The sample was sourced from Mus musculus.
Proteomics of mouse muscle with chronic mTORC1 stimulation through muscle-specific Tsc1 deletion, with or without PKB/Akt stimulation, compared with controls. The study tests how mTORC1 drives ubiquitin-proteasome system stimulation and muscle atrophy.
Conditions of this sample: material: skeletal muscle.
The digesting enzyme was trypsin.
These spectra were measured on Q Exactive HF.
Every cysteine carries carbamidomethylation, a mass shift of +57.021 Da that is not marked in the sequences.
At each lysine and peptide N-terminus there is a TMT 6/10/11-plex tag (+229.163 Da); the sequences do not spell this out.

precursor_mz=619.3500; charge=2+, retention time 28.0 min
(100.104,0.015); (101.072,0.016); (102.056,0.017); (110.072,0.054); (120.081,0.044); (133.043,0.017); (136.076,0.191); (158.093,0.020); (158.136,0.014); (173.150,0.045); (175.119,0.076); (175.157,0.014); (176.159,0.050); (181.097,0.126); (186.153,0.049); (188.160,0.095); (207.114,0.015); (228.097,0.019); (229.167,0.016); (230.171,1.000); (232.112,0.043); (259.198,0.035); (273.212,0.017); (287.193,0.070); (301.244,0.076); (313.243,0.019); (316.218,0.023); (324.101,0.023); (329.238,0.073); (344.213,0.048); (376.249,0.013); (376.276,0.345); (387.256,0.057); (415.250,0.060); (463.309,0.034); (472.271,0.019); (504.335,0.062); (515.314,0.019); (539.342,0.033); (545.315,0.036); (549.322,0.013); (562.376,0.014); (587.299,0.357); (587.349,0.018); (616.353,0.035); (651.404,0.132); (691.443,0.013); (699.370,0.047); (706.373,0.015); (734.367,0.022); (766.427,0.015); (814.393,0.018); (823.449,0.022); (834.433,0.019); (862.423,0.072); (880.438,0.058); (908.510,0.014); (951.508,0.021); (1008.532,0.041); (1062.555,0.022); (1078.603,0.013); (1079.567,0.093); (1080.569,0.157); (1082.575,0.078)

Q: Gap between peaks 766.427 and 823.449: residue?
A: With a residue mass of 57.021, glycine (G) matches the gap of 57.022.

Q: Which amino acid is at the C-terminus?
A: Lysine (K)

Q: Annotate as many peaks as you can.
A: 376.28 = y(1), 504.34 = y(2), 651.40 = y(3), 766.43 = y(4), 823.45 = y(5), 951.51 = y(7), 287.19 = b(1), 344.21 = b(2), 415.25 = b(3), 472.27 = b(4), 587.30 = b(5), 734.37 = b(6), 862.42 = b(7), 259.20 = a(1), 316.22 = a(2), 387.26 = a(3), 706.37 = a(6), 834.43 = a(7), 101.07 = imm Q, 120.08 = imm F, 230.17 = tag ion

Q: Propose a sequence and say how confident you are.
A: GGAGDFQK [near certain]